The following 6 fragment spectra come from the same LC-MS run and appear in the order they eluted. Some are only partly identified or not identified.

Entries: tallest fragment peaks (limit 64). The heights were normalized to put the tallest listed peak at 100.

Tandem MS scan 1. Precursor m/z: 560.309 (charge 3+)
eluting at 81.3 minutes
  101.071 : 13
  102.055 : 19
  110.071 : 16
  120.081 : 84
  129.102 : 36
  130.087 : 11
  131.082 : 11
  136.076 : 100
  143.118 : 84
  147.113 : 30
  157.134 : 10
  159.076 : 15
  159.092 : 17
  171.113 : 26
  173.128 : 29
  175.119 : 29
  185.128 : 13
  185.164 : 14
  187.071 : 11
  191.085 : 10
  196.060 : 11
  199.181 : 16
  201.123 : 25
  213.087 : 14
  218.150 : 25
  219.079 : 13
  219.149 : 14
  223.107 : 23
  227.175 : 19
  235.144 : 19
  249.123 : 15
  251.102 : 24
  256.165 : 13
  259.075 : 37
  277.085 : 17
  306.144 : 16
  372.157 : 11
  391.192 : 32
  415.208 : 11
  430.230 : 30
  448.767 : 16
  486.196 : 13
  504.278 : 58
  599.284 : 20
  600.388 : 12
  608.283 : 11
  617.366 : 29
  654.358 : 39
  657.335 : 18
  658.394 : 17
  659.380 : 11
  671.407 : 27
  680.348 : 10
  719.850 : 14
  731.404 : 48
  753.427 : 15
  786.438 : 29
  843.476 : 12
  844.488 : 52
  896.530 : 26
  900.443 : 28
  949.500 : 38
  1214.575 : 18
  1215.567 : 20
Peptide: SAFVFTEPAGAPSLKR at M+1
Posterior probability: 0.65
Not ruled out: TGVKTATAEM[Oxidation]ASIVRK (prob. 0.05)
Ions assigned (top candidate):
  101.071 : 13 (n/a)
  102.055 : 19 (immonium E)
  110.071 : 16 (n/a)
  120.081 : 84 (immonium F)
  129.102 : 36 (n/a)
  130.087 : 11 (n/a)
  131.082 : 11 (a2)
  136.076 : 100 (n/a)
  143.118 : 84 (n/a)
  147.113 : 30 (n/a)
  157.134 : 10 (n/a)
  159.076 : 15 (b2)
  159.092 : 17 (n/a)
  171.113 : 26 (n/a)
  173.128 : 29 (n/a)
  175.119 : 29 (y1)
  185.128 : 13 (n/a)
  185.164 : 14 (n/a)
  187.071 : 11 (n/a)
  191.085 : 10 (n/a)
  196.060 : 11 (n/a)
  199.181 : 16 (n/a)
  201.123 : 25 (n/a)
  213.087 : 14 (n/a)
  218.150 : 25 (n/a)
  219.079 : 13 (n/a)
  219.149 : 14 (n/a)
  223.107 : 23 (n/a)
  227.175 : 19 (n/a)
  235.144 : 19 (n/a)
  249.123 : 15 (n/a)
  251.102 : 24 (n/a)
  256.165 : 13 (n/a)
  259.075 : 37 (n/a)
  277.085 : 17 (n/a)
  306.144 : 16 (b3)
  372.157 : 11 (n/a)
  391.192 : 32 (n/a)
  415.208 : 11 (n/a)
  430.230 : 30 (n/a)
  448.767 : 16 (y9^2)
  486.196 : 13 (n/a)
  504.278 : 58 (n/a)
  599.284 : 20 (n/a)
  600.388 : 12 (n/a)
  608.283 : 11 (n/a)
  617.366 : 29 (n/a)
  654.358 : 39 (n/a)
  657.335 : 18 (n/a)
  658.394 : 17 (n/a)
  659.380 : 11 (n/a)
  671.407 : 27 (n/a)
  680.348 : 10 (n/a)
  719.850 : 14 (n/a)
  731.404 : 48 (n/a)
  753.427 : 15 (n/a)
  786.438 : 29 (n/a)
  843.476 : 12 (n/a)
  844.488 : 52 (n/a)
  896.530 : 26 (y9)
  900.443 : 28 (n/a)
  949.500 : 38 (n/a)
  1214.575 : 18 (n/a)
  1215.567 : 20 (n/a)

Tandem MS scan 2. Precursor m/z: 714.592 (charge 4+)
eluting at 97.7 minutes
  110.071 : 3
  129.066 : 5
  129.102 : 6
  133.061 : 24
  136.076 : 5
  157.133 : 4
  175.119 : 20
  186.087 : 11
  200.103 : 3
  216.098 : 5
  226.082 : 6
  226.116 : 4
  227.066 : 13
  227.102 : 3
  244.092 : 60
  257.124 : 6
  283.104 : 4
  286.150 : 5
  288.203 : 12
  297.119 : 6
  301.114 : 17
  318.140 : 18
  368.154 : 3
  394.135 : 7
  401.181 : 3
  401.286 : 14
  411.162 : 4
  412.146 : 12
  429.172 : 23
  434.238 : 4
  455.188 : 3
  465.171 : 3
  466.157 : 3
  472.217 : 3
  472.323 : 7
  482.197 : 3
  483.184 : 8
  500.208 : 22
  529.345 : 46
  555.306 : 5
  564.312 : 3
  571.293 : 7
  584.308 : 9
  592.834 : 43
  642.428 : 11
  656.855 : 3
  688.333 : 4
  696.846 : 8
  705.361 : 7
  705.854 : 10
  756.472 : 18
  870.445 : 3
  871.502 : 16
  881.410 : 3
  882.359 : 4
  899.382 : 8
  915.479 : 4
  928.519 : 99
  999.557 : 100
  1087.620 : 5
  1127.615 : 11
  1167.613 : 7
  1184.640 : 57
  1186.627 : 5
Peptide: IPEC[Carbamidomethyl]GALNDEDRAMLAEVDALHASTR at M+1
Posterior probability: 0.40
Ions assigned:
  110.071 : 3 (immonium H)
  129.066 : 5 (n/a)
  129.102 : 6 (n/a)
  133.061 : 24 (n/a)
  136.076 : 5 (n/a)
  157.133 : 4 (n/a)
  175.119 : 20 (y1)
  186.087 : 11 (n/a)
  200.103 : 3 (n/a)
  216.098 : 5 (n/a)
  226.082 : 6 (n/a)
  226.116 : 4 (n/a)
  227.066 : 13 (n/a)
  227.102 : 3 (n/a)
  244.092 : 60 (n/a)
  257.124 : 6 (n/a)
  283.104 : 4 (n/a)
  286.150 : 5 (y5^2)
  288.203 : 12 (n/a)
  297.119 : 6 (n/a)
  301.114 : 17 (n/a)
  318.140 : 18 (n/a)
  368.154 : 3 (n/a)
  394.135 : 7 (n/a)
  401.181 : 3 (n/a)
  401.286 : 14 (n/a)
  411.162 : 4 (n/a)
  412.146 : 12 (n/a)
  429.172 : 23 (n/a)
  434.238 : 4 (y4)
  455.188 : 3 (n/a)
  465.171 : 3 (n/a)
  466.157 : 3 (n/a)
  472.217 : 3 (n/a)
  472.323 : 7 (n/a)
  482.197 : 3 (b4-H2O)
  483.184 : 8 (n/a)
  500.208 : 22 (b4)
  529.345 : 46 (n/a)
  555.306 : 5 (n/a)
  564.312 : 3 (n/a)
  571.293 : 7 (y5)
  584.308 : 9 (n/a)
  592.834 : 43 (n/a)
  642.428 : 11 (n/a)
  656.855 : 3 (n/a)
  688.333 : 4 (n/a)
  696.846 : 8 (n/a)
  705.361 : 7 (n/a)
  705.854 : 10 (n/a)
  756.472 : 18 (n/a)
  870.445 : 3 (y8)
  871.502 : 16 (n/a)
  881.410 : 3 (n/a)
  882.359 : 4 (n/a)
  899.382 : 8 (n/a)
  915.479 : 4 (n/a)
  928.519 : 99 (n/a)
  999.557 : 100 (n/a)
  1087.620 : 5 (n/a)
  1127.615 : 11 (n/a)
  1167.613 : 7 (n/a)
  1184.640 : 57 (n/a)
  1186.627 : 5 (n/a)

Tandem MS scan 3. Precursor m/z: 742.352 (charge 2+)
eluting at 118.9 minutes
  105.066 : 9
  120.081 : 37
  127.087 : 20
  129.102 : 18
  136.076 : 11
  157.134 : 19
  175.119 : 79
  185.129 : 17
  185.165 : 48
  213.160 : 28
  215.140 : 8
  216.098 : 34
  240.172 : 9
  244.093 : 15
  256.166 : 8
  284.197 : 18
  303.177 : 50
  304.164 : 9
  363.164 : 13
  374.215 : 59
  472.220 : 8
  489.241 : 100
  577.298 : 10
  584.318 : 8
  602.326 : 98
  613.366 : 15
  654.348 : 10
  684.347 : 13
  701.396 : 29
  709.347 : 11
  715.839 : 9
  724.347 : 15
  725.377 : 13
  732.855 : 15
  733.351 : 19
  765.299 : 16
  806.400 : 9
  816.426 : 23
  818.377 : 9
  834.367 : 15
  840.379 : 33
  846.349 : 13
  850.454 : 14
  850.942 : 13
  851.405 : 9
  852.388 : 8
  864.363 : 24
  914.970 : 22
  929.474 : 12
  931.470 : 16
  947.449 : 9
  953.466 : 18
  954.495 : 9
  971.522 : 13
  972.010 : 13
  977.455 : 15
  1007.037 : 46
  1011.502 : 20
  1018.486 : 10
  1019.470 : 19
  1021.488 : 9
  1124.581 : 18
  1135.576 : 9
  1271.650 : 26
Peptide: DGASSLLDVLDAQR with an aluminium ion in place of three protons (+23.958 Da); the site is not settled
Posterior probability: 0.90
Ions assigned:
  105.066 : 9 (n/a)
  120.081 : 37 (n/a)
  127.087 : 20 (n/a)
  129.102 : 18 (n/a)
  136.076 : 11 (n/a)
  157.134 : 19 (n/a)
  175.119 : 79 (y1)
  185.129 : 17 (n/a)
  185.165 : 48 (internal-VL-CO)
  213.160 : 28 (internal-VL)
  215.140 : 8 (n/a)
  216.098 : 34 (a3)
  240.172 : 9 (n/a)
  244.093 : 15 (b3)
  256.166 : 8 (n/a)
  284.197 : 18 (n/a)
  303.177 : 50 (y2)
  304.164 : 9 (n/a)
  363.164 : 13 (n/a)
  374.215 : 59 (y3)
  472.220 : 8 (y4-NH3)
  489.241 : 100 (y4)
  577.298 : 10 (y10^2)
  584.318 : 8 (y5-H2O)
  602.326 : 98 (y5)
  613.366 : 15 (n/a)
  654.348 : 10 (n/a)
  684.347 : 13 (n/a)
  701.396 : 29 (y6)
  709.347 : 11 (n/a)
  715.839 : 9 (n/a)
  724.347 : 15 (n/a)
  725.377 : 13 (n/a)
  732.855 : 15 (n/a)
  733.351 : 19 (precursor-H2O^2)
  765.299 : 16 (b8-H2O)
  806.400 : 9 (n/a)
  816.426 : 23 (n/a)
  818.377 : 9 (n/a)
  834.367 : 15 (n/a)
  840.379 : 33 (y7)
  846.349 : 13 (n/a)
  850.454 : 14 (n/a)
  850.942 : 13 (n/a)
  851.405 : 9 (n/a)
  852.388 : 8 (n/a)
  864.363 : 24 (b9-H2O)
  914.970 : 22 (n/a)
  929.474 : 12 (n/a)
  931.470 : 16 (n/a)
  947.449 : 9 (n/a)
  953.466 : 18 (y8)
  954.495 : 9 (n/a)
  971.522 : 13 (n/a)
  972.010 : 13 (n/a)
  977.455 : 15 (b10-H2O)
  1007.037 : 46 (n/a)
  1011.502 : 20 (n/a)
  1018.486 : 10 (n/a)
  1019.470 : 19 (n/a)
  1021.488 : 9 (n/a)
  1124.581 : 18 (n/a)
  1135.576 : 9 (y10-H2O)
  1271.650 : 26 (n/a)

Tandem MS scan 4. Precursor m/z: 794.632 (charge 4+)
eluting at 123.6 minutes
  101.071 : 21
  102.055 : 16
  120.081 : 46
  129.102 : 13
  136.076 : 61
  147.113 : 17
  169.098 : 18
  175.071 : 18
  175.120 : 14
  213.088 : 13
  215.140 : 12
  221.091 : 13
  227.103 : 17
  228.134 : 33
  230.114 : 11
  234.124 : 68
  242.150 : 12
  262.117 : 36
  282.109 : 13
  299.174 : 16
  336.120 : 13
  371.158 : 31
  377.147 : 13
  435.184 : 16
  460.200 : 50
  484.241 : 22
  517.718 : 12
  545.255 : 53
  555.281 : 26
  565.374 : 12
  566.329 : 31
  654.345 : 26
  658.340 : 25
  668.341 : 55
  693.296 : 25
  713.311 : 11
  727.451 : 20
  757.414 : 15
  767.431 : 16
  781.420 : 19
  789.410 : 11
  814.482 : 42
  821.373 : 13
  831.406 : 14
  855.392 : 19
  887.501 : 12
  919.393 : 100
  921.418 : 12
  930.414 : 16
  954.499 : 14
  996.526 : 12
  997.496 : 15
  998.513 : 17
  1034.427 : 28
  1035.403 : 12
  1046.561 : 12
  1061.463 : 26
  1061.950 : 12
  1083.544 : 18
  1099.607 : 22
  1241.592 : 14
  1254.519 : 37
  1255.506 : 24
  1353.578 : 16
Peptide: DSPAIAVIQTLQDNGAQVVGYDPEGM[Oxidation]ENAR at M+1
Posterior probability: 0.75
Not ruled out: DSPAIAVIQTLQDN[Deamidated]GAQVVGYDPEGM[Oxidation]ENAR (prob. 0.15)
Ions assigned (top candidate):
  101.071 : 21 (immonium Q)
  102.055 : 16 (immonium E)
  120.081 : 46 (n/a)
  129.102 : 13 (n/a)
  136.076 : 61 (immonium Y)
  147.113 : 17 (n/a)
  169.098 : 18 (n/a)
  175.071 : 18 (a2)
  175.120 : 14 (y1)
  213.088 : 13 (n/a)
  215.140 : 12 (n/a)
  221.091 : 13 (n/a)
  227.103 : 17 (n/a)
  228.134 : 33 (n/a)
  230.114 : 11 (n/a)
  234.124 : 68 (n/a)
  242.150 : 12 (n/a)
  262.117 : 36 (n/a)
  282.109 : 13 (b3-H2O)
  299.174 : 16 (internal-AQV)
  336.120 : 13 (internal-GYD)
  371.158 : 31 (b4)
  377.147 : 13 (n/a)
  435.184 : 16 (n/a)
  460.200 : 50 (y8^2)
  484.241 : 22 (b5)
  517.718 : 12 (y9^2)
  545.255 : 53 (n/a)
  555.281 : 26 (b6)
  565.374 : 12 (internal-PAIAVI)
  566.329 : 31 (n/a)
  654.345 : 26 (b7)
  658.340 : 25 (n/a)
  668.341 : 55 (n/a)
  693.296 : 25 (y6)
  713.311 : 11 (n/a)
  727.451 : 20 (n/a)
  757.414 : 15 (n/a)
  767.431 : 16 (b8)
  781.420 : 19 (n/a)
  789.410 : 11 (n/a)
  814.482 : 42 (n/a)
  821.373 : 13 (n/a)
  831.406 : 14 (n/a)
  855.392 : 19 (y8-CH4SO)
  887.501 : 12 (n/a)
  919.393 : 100 (y8)
  921.418 : 12 (n/a)
  930.414 : 16 (n/a)
  954.499 : 14 (n/a)
  996.526 : 12 (b10)
  997.496 : 15 (n/a)
  998.513 : 17 (n/a)
  1034.427 : 28 (y9)
  1035.403 : 12 (n/a)
  1046.561 : 12 (n/a)
  1061.463 : 26 (n/a)
  1061.950 : 12 (n/a)
  1083.544 : 18 (n/a)
  1099.607 : 22 (n/a)
  1241.592 : 14 (n/a)
  1254.519 : 37 (y11)
  1255.506 : 24 (n/a)
  1353.578 : 16 (y12)

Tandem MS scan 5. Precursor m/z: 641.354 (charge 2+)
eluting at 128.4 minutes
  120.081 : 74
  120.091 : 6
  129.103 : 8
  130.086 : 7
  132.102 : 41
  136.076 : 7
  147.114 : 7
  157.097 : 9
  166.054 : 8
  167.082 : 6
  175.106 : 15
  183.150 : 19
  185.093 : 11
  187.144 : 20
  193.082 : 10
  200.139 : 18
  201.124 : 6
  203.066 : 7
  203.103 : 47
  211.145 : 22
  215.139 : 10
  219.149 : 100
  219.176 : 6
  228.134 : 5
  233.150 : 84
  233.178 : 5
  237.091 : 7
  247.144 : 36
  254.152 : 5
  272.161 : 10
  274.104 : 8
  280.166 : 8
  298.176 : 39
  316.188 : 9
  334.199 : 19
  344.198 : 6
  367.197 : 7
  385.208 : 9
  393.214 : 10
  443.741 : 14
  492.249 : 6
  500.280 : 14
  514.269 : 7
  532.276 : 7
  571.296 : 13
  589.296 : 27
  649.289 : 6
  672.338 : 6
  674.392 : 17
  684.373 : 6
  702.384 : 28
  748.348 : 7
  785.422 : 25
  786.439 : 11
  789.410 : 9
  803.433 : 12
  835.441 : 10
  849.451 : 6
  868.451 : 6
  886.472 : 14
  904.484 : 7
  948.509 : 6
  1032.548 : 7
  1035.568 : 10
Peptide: FVPLSSFGITTI
Posterior probability: 0.99
Modified residues: none; Chemical formula: C62H96N12O17
Ions assigned:
  120.081 : 74 (immonium F)
  120.091 : 6 (n/a)
  129.103 : 8 (n/a)
  130.086 : 7 (n/a)
  132.102 : 41 (y1)
  136.076 : 7 (n/a)
  147.114 : 7 (n/a)
  157.097 : 9 (n/a)
  166.054 : 8 (n/a)
  167.082 : 6 (n/a)
  175.106 : 15 (internal-TT-CO)
  183.150 : 19 (internal-PL-CO)
  185.093 : 11 (internal-TT-H2O)
  187.144 : 20 (n/a)
  193.082 : 10 (n/a)
  200.139 : 18 (n/a)
  201.124 : 6 (internal-LS)
  203.066 : 7 (n/a)
  203.103 : 47 (internal-TT)
  211.145 : 22 (internal-PL)
  215.139 : 10 (y2-H2O)
  219.149 : 100 (a2)
  219.176 : 6 (n/a)
  228.134 : 5 (n/a)
  233.150 : 84 (y2)
  233.178 : 5 (n/a)
  237.091 : 7 (n/a)
  247.144 : 36 (b2)
  254.152 : 5 (internal-GIT-H2O)
  272.161 : 10 (internal-GIT)
  274.104 : 8 (n/a)
  280.166 : 8 (internal-PLS-H2O)
  298.176 : 39 (internal-PLS)
  316.188 : 9 (y3-H2O)
  334.199 : 19 (y3)
  344.198 : 6 (b3)
  367.197 : 7 (n/a)
  385.208 : 9 (internal-PLSS)
  393.214 : 10 (n/a)
  443.741 : 14 (n/a)
  492.249 : 6 (n/a)
  500.280 : 14 (n/a)
  514.269 : 7 (n/a)
  532.276 : 7 (internal-PLSSF)
  571.296 : 13 (n/a)
  589.296 : 27 (internal-PLSSFG)
  649.289 : 6 (n/a)
  672.338 : 6 (n/a)
  674.392 : 17 (n/a)
  684.373 : 6 (n/a)
  702.384 : 28 (n/a)
  748.348 : 7 (n/a)
  785.422 : 25 (n/a)
  786.439 : 11 (n/a)
  789.410 : 9 (n/a)
  803.433 : 12 (n/a)
  835.441 : 10 (b8)
  849.451 : 6 (n/a)
  868.451 : 6 (n/a)
  886.472 : 14 (n/a)
  904.484 : 7 (n/a)
  948.509 : 6 (b9)
  1032.548 : 7 (n/a)
  1035.568 : 10 (y10)

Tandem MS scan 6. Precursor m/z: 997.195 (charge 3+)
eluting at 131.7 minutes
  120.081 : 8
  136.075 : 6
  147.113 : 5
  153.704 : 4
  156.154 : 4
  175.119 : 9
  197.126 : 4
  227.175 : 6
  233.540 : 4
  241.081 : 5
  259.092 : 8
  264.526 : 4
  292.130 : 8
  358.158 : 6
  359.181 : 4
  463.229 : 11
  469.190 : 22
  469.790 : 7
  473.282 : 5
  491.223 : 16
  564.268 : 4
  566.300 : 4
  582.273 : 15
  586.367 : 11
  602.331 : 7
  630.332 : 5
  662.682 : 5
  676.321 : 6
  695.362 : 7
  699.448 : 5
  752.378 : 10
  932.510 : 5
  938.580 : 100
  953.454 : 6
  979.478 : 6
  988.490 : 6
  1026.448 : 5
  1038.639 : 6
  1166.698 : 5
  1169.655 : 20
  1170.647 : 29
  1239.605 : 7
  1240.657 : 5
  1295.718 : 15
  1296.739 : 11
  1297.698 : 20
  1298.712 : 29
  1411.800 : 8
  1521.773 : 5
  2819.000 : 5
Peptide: GYAAGAPYDLIFIN[Deamidated]GAVEEVPAALLGQLR
Posterior probability: 0.80
Not ruled out: GYAAGAPYDLIFINGAVEEVPAALLGQLR at M+1 (prob. 0.10)
Ions assigned (top candidate):
  120.081 : 8 (immonium F)
  136.075 : 6 (immonium Y)
  147.113 : 5 (n/a)
  153.704 : 4 (n/a)
  156.154 : 4 (n/a)
  175.119 : 9 (y1)
  197.126 : 4 (n/a)
  227.175 : 6 (n/a)
  233.540 : 4 (n/a)
  241.081 : 5 (n/a)
  259.092 : 8 (n/a)
  264.526 : 4 (n/a)
  292.130 : 8 (b3)
  358.158 : 6 (internal-VEE)
  359.181 : 4 (n/a)
  463.229 : 11 (a6)
  469.190 : 22 (n/a)
  469.790 : 7 (y9^2)
  473.282 : 5 (y4)
  491.223 : 16 (b6)
  564.268 : 4 (n/a)
  566.300 : 4 (n/a)
  582.273 : 15 (n/a)
  586.367 : 11 (y5)
  602.331 : 7 (n/a)
  630.332 : 5 (n/a)
  662.682 : 5 (n/a)
  676.321 : 6 (n/a)
  695.362 : 7 (n/a)
  699.448 : 5 (y6)
  752.378 : 10 (n/a)
  932.510 : 5 (n/a)
  938.580 : 100 (y9)
  953.454 : 6 (n/a)
  979.478 : 6 (n/a)
  988.490 : 6 (n/a)
  1026.448 : 5 (n/a)
  1038.639 : 6 (n/a)
  1166.698 : 5 (y11)
  1169.655 : 20 (n/a)
  1170.647 : 29 (n/a)
  1239.605 : 7 (b12)
  1240.657 : 5 (n/a)
  1295.718 : 15 (y12)
  1296.739 : 11 (n/a)
  1297.698 : 20 (n/a)
  1298.712 : 29 (n/a)
  1411.800 : 8 (n/a)
  1521.773 : 5 (n/a)
  2819.000 : 5 (n/a)

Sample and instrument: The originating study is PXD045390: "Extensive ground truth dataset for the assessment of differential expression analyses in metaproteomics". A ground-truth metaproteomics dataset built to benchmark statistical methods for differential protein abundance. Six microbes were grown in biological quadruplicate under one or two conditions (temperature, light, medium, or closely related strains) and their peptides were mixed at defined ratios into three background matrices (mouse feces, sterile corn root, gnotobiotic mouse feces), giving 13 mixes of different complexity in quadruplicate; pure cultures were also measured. Cleaved with trypsin. Precursors were fragmented using HCD; instrument: Orbitrap Exploris 480.